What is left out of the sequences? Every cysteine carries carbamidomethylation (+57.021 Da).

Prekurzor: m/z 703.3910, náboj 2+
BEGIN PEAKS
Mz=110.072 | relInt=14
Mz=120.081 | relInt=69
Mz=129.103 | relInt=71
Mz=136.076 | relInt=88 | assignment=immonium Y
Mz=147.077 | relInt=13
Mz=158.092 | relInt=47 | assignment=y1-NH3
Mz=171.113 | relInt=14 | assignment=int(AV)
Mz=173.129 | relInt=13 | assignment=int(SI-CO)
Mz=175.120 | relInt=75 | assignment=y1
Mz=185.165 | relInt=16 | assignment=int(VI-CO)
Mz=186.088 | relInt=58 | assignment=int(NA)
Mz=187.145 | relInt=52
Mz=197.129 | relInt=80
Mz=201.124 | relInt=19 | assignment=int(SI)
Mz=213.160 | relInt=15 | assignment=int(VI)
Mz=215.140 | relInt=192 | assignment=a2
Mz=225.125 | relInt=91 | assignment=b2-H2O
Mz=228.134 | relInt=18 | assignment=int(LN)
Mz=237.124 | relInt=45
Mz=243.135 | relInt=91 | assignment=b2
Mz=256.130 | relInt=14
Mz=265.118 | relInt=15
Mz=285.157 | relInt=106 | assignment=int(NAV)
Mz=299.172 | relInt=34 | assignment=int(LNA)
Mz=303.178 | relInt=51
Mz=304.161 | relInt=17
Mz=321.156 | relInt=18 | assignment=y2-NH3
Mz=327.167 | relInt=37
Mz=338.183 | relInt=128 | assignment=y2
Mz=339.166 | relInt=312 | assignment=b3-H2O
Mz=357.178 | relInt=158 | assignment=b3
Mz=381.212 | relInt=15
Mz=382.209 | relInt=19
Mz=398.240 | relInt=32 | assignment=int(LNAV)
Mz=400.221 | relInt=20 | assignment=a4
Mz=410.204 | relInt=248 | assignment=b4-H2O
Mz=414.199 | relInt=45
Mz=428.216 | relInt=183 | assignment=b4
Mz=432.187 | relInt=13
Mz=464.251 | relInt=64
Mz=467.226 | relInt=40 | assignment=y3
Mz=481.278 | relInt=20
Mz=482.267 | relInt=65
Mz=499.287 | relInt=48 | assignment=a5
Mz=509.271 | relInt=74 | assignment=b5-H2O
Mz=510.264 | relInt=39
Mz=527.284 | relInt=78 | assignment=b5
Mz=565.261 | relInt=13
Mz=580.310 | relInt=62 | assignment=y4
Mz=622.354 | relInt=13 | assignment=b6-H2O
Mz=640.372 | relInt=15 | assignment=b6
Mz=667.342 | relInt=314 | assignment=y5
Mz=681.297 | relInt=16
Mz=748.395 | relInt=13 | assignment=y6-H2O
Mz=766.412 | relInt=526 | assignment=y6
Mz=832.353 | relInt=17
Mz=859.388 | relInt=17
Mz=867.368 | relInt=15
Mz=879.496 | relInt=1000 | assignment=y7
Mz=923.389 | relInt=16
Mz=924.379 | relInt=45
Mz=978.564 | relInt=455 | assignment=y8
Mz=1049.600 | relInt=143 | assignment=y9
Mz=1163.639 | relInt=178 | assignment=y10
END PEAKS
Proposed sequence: ELNAVIVSIEYR
Assignment confidence: almost certain, 99%
Modifications: none
Error: +4.4 ppm
Share of listed intensity explained: 85%
Protein match: Neutral cholesterol ester hydrolase 1 (NCEH1, Q6PIU2)
Position in protein: 137-148
Protein's organism: Homo sapiens
Order taken from the database: E1-L2

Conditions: Source species: Homo sapiens. Precursor fragmentation: HCD.